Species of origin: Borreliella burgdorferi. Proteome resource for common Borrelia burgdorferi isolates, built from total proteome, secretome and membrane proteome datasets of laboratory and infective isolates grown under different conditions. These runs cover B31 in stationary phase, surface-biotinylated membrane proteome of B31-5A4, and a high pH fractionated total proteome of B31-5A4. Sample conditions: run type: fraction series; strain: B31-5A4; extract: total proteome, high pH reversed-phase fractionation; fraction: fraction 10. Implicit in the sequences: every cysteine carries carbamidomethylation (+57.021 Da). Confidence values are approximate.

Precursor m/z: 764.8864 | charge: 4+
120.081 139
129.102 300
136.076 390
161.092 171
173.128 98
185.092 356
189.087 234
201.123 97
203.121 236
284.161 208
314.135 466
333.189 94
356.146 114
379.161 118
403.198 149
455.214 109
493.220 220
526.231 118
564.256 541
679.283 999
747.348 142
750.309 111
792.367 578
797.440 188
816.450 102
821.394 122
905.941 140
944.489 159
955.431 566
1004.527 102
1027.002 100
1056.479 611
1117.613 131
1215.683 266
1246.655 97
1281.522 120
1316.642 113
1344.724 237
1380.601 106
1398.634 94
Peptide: no reliable match